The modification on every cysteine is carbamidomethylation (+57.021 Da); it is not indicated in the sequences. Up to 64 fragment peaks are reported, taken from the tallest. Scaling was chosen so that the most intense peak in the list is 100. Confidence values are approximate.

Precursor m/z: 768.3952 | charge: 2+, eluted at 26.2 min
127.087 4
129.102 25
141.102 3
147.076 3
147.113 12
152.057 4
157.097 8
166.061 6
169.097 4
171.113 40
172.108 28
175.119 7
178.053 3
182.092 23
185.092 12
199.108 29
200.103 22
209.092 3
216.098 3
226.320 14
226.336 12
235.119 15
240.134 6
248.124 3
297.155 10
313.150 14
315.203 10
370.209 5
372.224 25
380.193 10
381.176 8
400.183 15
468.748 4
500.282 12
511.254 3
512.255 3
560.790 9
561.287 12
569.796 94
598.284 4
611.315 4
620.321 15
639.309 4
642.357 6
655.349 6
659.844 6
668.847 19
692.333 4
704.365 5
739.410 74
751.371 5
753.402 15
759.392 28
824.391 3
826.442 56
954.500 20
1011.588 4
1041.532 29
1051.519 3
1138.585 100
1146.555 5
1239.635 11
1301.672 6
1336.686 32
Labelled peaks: y1 +K at 147.113, y3 +PA at 315.203, y4 +G at 372.224, y5 +Q at 500.282, y7 +AA at 642.357, y8 +P at 739.410, y8^2 at 370.209, y9 +S at 826.442, y10 +Q at 954.500, y11 +S at 1041.532, y12 +P at 1138.585, y12^2 at 569.796, y13 +T at 1239.635, y13^2 at 620.321, y14 +P at 1336.686, y14^2 at 668.847, y15^2 +A at 704.365, b2 +QA at 200.103, b3 +P at 297.155, y1-H2O at 129.102, y10-H2O^2 at 468.748, y12-H2O^2 at 560.790, y12-NH3^2 at 561.287, y13-H2O^2 at 611.315, y14-H2O^2 at 659.844, b2-H2O at 182.092, b4-H2O at 380.193, b4-NH3 at 381.176, b7-H2O at 692.333, b12-H2O at 1146.555, a2 at 172.108, p-H2O^2 at 759.392, int(AP-CO) at 141.102, int(PS-CO) at 157.097, int(AP) at 169.097, int(PT-CO) at 171.113, int(PS) at 185.092, int(PT) at 199.108, int(SQ) at 216.098, int(PAA) at 240.134, int(PSQ) at 313.150, int(PSQS) at 400.183, int(PTPSQ) at 511.254, int(PTPSQS) at 598.284
Shortlist:
1. QAPTPSQSPAAQGPAK	99%
PTMs: none; Mass error: +1.2 ppm; Explained intensity: 87%; Cleavages seen: 13 of 15; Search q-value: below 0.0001; Organism: Rattus norvegicus

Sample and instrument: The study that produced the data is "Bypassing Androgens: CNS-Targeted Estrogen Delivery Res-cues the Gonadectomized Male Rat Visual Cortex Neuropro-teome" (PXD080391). Species sampled: Rattus norvegicus. The study asks how androgen deprivation by orchiectomy changes the visual cortex proteome of male Brown Norway rats. It also tests whether brain-targeted estradiol delivery from DHED prodrug eye drops reverses these changes. The discovery comparison is intact (naive) versus orchiectomized rats, n=5 each; a second set compares orchiectomized rats given DHED or vehicle eye drops for 21 days. Recorded for this sample: strain: Brown Norway; material: visual cortex. The peptides come from proteins digested with trypsin. Measurements were performed with Orbitrap Exploris 480 as the instrument.